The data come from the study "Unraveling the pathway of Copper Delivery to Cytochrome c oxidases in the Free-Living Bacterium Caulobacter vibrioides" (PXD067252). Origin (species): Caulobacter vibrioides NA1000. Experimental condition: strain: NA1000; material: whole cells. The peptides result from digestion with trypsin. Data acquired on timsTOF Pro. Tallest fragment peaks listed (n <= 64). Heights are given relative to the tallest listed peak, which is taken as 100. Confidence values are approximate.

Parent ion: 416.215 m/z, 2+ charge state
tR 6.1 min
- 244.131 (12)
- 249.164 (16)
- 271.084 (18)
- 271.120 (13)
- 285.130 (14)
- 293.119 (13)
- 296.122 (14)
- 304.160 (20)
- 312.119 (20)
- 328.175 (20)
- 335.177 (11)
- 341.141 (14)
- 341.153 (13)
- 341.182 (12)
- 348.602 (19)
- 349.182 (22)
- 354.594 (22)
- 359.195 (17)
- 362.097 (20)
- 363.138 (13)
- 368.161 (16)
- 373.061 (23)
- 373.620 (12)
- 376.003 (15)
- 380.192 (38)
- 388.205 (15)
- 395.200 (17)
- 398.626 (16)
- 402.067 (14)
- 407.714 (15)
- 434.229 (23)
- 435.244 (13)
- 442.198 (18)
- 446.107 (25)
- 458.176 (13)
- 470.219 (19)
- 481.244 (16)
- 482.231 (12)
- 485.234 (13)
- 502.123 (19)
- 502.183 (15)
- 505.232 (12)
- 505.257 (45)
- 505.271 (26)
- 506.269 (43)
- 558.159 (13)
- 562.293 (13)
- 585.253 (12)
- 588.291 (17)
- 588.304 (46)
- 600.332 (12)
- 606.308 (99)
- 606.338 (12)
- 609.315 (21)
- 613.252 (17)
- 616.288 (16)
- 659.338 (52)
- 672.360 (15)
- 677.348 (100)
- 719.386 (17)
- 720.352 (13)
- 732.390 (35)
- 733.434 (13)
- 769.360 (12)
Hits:
#1 GPATAGETK (near certain)
PTMs: none | Molecular formula: C34H58N10O14 | Calculated mass: 830.4134 Da | Bonds covered: 4 of 8 | From protein: M28-family zinc peptidase (CCNA_03205, A0A0H3CE84) | Protein positions: 46-54 | Precursor neutral mass: 830.415 Da
Peak identities: {"434.23": "y4", "505.26": "y5", "606.31": "y6", "677.35": "y7", "359.20": "y3-H2O", "244.13": "y5-H2O++", "588.30": "y6-H2O", "659.34": "y7-H2O", "380.19": "b5-H2O", "341.18": "internal PATA"}